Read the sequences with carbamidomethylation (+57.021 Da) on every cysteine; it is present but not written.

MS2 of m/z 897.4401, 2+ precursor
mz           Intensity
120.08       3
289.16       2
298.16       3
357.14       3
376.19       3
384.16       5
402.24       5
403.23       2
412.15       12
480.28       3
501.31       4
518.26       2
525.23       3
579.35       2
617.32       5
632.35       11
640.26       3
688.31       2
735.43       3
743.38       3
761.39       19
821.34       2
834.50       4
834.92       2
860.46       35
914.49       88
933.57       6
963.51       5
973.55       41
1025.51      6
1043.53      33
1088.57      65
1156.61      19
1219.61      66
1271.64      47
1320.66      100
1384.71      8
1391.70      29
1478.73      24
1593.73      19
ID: VTDSATMDIVEMVLGGR
Match confidence: 0.99
Alternatives: none found
Modified residues: none; Calculated mass: 1792.8699 Da; Error: -2.4 ppm; Share of listed intensity explained: 58%; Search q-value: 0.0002; Source protein: acetylglutamate kinase (A6XGV3); Measured neutral mass: 1792.866 Da; Order not shown by the fragments: V1-D3, G15-R17
Assignments: {"289.16": "y3", "402.24": "y4", "501.31": "y5", "632.35": "y6", "743.38": "y7-H2O", "761.39": "y7", "821.34": "b8", "860.46": "y8", "973.55": "y9", "1088.57": "y10", "1219.61": "y11", "1320.66": "y12", "1391.70": "y13", "1478.73": "y14"}

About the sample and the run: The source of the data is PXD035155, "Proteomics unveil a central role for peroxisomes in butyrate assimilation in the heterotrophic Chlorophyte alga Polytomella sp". Sample organism: Polytomella sp. SAG 198.80. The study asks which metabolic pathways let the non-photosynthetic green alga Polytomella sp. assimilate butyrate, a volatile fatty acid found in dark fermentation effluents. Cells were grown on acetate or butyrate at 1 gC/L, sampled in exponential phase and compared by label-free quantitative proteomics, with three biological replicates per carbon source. The sample: strain: SAG 198.80; material: cells; medium: HAP medium with acetate (1 gC/L); time: exponential growth phase. Proteolysis: trypsin. Instrument of acquisition: Q Exactive HF.